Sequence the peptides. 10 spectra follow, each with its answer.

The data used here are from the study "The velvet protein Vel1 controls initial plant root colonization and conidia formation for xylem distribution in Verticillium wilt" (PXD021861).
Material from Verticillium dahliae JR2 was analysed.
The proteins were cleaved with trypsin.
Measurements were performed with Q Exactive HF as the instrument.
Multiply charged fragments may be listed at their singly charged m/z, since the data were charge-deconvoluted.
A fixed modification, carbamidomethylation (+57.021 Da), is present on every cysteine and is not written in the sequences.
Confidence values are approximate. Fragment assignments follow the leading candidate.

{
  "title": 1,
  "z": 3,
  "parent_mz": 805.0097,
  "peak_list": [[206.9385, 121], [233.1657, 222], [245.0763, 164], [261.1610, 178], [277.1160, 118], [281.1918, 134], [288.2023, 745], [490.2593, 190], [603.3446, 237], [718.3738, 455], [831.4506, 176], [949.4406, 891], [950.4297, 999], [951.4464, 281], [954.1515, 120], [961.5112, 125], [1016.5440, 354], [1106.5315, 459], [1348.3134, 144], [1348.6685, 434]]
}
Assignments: 288.2023 = y2, 490.2593 = y4, 603.3446 = y5, 718.3738 = y6, 831.4506 = y7
Proposed sequence: EADLDEDEYDEEEIDISDLR
How sure: 0.90

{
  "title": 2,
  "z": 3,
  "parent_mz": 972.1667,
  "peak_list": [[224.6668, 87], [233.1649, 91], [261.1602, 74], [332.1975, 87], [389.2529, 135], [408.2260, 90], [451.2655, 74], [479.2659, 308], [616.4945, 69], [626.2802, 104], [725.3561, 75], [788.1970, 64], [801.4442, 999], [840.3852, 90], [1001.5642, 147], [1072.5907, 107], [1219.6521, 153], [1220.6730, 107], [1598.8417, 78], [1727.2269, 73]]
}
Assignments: 389.2529 = y3, 801.4442 = y7, 1001.5642 = y9, 1072.5907 = y10, 1219.6521 = y11, 261.1602 = b2, 408.2260 = b3, 479.2659 = b4, 233.1649 = a2, 332.1975 = LFA internal, 626.2802 = PVNEDA internal
Proposed sequence: FLFAIPVNEDAVDTYFASLPSIDLTR
How sure: 0.90

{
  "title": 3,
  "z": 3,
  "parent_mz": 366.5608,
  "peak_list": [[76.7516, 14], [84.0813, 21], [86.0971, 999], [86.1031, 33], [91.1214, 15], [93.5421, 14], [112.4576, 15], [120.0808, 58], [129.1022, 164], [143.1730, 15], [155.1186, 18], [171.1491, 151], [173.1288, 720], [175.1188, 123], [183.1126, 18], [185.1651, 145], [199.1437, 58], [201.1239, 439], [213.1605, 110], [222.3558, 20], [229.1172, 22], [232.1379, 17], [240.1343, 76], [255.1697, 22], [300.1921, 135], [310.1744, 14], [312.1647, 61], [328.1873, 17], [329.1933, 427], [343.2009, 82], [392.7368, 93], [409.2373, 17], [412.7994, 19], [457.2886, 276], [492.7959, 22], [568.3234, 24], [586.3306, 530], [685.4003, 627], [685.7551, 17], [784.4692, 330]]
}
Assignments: 175.1188 = y1, 232.1379 = y2, 329.1933 = y3, 457.2886 = y4, 586.3306 = y5, 685.4003 = y6, 343.2009 = y6^2, 784.4692 = y7, 392.7368 = y7^2, 492.7959 = y9^2, 201.1239 = b2, 312.1647 = y3-NH3, 568.3234 = y5-H2O, 183.1126 = b2-H2O, 173.1288 = a2, 171.1491 = VV-CO internal, 185.1651 = IV-CO internal, 199.1437 = VV internal, 213.1605 = IV internal, 229.1172 = VE internal, 300.1921 = SIV internal, 310.1744 = VVE-H2O internal, 328.1873 = VVE internal, 84.0813 = imm(K-NH3), 86.0971 = imm(L/I)
Proposed sequence: LSIVVEKPGR
How sure: 0.99

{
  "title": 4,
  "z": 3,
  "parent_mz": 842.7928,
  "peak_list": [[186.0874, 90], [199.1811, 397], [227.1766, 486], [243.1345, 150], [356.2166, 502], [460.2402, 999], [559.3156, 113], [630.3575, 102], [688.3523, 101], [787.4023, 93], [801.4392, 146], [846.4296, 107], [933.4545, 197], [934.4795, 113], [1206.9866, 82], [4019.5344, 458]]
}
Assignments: 460.2402 = y4, 559.3156 = y5, 688.3523 = y6, 801.4392 = y7, 227.1766 = b2, 356.2166 = b3, 199.1811 = a2, 243.1345 = LE internal
Proposed sequence: ILEIVSEKENQVTEILEVPTDK
How sure: 0.90

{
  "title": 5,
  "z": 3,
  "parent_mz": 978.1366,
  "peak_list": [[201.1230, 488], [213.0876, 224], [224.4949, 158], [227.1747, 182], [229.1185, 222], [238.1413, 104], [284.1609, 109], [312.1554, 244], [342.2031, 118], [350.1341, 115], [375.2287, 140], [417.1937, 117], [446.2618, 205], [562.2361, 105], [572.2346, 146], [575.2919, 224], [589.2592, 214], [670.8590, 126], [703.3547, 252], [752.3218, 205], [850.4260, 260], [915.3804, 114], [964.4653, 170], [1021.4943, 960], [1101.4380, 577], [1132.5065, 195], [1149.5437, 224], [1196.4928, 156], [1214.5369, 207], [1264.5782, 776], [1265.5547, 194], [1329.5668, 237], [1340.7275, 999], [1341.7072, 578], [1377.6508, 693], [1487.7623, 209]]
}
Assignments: 375.2287 = y3, 446.2618 = y4, 703.3547 = y6, 850.4260 = y7, 964.4653 = y8, 1021.4943 = y9, 1149.5437 = y10, 575.2919 = y10^2, 1264.5782 = y11, 1377.6508 = y12, 229.1185 = b2, 1329.5668 = b11, 1132.5065 = y10-NH3, 201.1230 = a2, 213.0876 = PD internal, 227.1747 = LL internal, 312.1554 = VPD internal, 342.2031 = LLD internal, 350.1341 = YGE internal, 589.2592 = PDVYN internal, 752.3218 = PDVYNY internal
Proposed sequence: EVPDVYNYYGELLLDQGNFQEAVEK
How sure: 0.90

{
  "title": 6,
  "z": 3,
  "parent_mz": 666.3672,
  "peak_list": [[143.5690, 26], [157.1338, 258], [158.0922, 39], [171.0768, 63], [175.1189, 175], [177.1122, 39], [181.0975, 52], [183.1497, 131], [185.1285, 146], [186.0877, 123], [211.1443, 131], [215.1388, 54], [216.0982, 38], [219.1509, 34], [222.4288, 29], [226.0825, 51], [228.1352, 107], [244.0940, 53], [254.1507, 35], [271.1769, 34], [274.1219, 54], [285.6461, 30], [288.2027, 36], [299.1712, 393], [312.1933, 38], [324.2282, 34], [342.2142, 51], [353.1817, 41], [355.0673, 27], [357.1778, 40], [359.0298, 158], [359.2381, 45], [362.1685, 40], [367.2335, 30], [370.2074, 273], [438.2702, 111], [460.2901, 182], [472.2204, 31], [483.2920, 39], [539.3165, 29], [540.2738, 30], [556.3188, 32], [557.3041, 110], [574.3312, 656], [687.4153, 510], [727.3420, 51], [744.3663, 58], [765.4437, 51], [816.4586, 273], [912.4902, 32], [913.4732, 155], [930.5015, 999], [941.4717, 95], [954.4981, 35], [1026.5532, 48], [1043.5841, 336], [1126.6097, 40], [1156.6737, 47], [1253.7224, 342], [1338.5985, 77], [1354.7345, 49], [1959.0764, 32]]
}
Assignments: 175.1189 = y1, 288.2027 = y2, 359.2381 = y3, 460.2901 = y4, 574.3312 = y5, 687.4153 = y6, 816.4586 = y7, 930.5015 = y8, 1043.5841 = y9, 1156.6737 = y10, 1253.7224 = y11, 185.1285 = b2, 299.1712 = b3, 370.2074 = b4, 483.2920 = b5, 744.3663 = b7, 158.0922 = y1-NH3, 342.2142 = y3-NH3, 556.3188 = y5-H2O, 557.3041 = y5-NH3, 912.4902 = y8-H2O, 913.4732 = y8-NH3, 1026.5532 = y9-NH3, 353.1817 = b4-NH3, 727.3420 = b7-NH3, 157.1338 = a2, 271.1769 = a3, 183.1497 = PL-CO internal, 186.0877 = NA internal, 211.1443 = PL internal, 216.0982 = NT internal, 226.0825 = NE-H2O internal, 228.1352 = LN internal, 244.0940 = NE internal, 274.1219 = LC internal, 312.1933 = TPL internal, 324.2282 = PLI internal, 357.1778 = INE internal, 438.2702 = PLIN internal, 472.2204 = LCTP internal
Proposed sequence: ALNALCTPLINELNTALR
How sure: 0.99

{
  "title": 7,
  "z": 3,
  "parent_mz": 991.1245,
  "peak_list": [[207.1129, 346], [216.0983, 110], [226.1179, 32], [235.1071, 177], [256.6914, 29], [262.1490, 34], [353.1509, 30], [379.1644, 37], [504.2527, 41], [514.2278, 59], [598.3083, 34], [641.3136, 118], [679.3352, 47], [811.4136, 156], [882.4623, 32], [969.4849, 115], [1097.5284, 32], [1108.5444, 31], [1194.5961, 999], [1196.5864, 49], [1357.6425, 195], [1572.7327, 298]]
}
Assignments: 262.1490 = y2, 504.2527 = y4, 641.3136 = y5, 811.4136 = y7, 882.4623 = y8, 969.4849 = y9, 1097.5284 = y10, 1194.5961 = y11, 1357.6425 = y12, 679.3352 = y12^2, 1572.7327 = y14, 235.1071 = b2, 379.1644 = b4, 207.1129 = a2, 216.0983 = NT internal, 226.1179 = PQ internal
Proposed sequence: SFSGYNTSQAENISQYPQSAGLHNQSR
How sure: 0.90

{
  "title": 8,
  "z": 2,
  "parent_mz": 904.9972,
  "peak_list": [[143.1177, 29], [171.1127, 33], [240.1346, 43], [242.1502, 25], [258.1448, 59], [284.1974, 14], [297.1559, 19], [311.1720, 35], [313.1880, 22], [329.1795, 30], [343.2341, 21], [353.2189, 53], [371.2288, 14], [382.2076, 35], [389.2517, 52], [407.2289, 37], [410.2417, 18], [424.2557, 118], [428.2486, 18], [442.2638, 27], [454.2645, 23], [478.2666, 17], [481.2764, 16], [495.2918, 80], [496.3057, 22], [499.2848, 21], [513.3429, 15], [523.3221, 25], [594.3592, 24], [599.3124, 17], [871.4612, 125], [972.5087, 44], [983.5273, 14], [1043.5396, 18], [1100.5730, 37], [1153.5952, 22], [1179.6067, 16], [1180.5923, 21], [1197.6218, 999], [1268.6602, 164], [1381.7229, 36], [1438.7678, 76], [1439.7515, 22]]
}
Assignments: 389.2517 = y3, 871.4612 = y8, 972.5087 = y9, 1043.5396 = y10, 1100.5730 = y11, 1197.6218 = y12, 599.3124 = y12^2, 1268.6602 = y13, 1438.7678 = y15, 171.1127 = b2, 258.1448 = b3, 371.2288 = b4, 428.2486 = b5, 1179.6067 = y12-H2O, 1180.5923 = y12-NH3, 240.1346 = b3-H2O, 353.2189 = b4-H2O, 410.2417 = b5-H2O, 523.3221 = b6-H2O, 594.3592 = b7-H2O, 143.1177 = a2, 343.2341 = a4, 242.1502 = GLA internal, 284.1974 = IGL internal, 297.1559 = PAQ internal
Proposed sequence: AVSIGLAPGATPAQADLTR
How sure: 0.99

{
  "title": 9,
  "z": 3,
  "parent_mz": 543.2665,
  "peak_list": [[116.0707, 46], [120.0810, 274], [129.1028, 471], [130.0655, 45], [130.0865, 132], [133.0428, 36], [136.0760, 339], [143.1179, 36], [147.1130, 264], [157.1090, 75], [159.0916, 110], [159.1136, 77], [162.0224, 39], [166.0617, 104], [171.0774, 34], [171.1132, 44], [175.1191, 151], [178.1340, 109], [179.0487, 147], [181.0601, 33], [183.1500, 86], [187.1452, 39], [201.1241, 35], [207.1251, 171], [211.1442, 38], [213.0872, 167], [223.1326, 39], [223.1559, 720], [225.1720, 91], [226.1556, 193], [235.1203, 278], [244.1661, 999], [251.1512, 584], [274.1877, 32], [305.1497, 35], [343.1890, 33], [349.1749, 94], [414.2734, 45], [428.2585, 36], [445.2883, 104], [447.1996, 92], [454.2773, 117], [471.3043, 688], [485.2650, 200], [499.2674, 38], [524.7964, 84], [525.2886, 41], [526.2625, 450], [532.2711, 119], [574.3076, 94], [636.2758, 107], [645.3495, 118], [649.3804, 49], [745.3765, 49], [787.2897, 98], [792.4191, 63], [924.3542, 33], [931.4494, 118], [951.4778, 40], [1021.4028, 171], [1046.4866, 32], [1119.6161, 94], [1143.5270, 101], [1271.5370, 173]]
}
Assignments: 147.1130 = y1, 244.1661 = y2, 414.2734 = y4, 745.3765 = y7, 931.4494 = y8, 1046.4866 = y9, 1143.5270 = y10, 251.1512 = b2, 485.2650 = b4, 349.1749 = b6^2, 1271.5370 = b11, 636.2758 = b11^2, 129.1028 = y1-H2O, 130.0865 = y1-NH3, 226.1556 = y2-H2O, 223.1559 = a2, 447.1996 = PHPD internal, 159.0916 = imm(W)
Proposed sequence: HIPHPDWSEDGIPK
How sure: 0.99

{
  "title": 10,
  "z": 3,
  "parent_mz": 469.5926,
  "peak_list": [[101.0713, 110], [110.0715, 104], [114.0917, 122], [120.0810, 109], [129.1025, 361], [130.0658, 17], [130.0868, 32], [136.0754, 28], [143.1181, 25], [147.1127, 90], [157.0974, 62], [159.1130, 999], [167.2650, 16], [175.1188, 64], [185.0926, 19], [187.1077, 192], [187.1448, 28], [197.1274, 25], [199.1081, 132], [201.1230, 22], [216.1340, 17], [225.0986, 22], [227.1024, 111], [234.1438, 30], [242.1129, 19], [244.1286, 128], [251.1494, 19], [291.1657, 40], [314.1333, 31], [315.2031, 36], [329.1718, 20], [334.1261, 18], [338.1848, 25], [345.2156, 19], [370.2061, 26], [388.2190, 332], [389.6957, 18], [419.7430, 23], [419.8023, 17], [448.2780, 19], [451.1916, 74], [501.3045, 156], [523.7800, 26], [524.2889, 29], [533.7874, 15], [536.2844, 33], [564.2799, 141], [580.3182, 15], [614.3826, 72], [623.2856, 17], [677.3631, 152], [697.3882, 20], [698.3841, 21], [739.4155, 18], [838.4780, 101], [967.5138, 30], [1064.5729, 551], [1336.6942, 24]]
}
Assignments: 147.1127 = y1, 234.1438 = y2, 291.1657 = y3, 388.2190 = y4, 501.3045 = y5, 614.3826 = y6, 838.4780 = y8, 419.7430 = y8^2, 967.5138 = y9, 1064.5729 = y10, 187.1077 = b2, 244.1286 = b3, 129.1025 = y1-H2O, 130.0868 = y1-NH3, 370.2061 = y4-H2O, 523.7800 = y10-H2O^2, 159.1130 = a2, 216.1340 = a3, 157.0974 = VG internal, 197.1274 = VP internal, 199.1081 = PE-CO internal, 225.0986 = SH internal, 227.1024 = PE internal, 242.1129 = PGS internal, 251.1494 = HI internal, 314.1333 = PES internal, 338.1848 = SHI internal, 451.1916 = PESH internal, 564.2799 = PESHI internal, 677.3631 = PESHIL internal, 110.0715 = imm(H)
Proposed sequence: SVGVPESHILPGSK
How sure: 0.99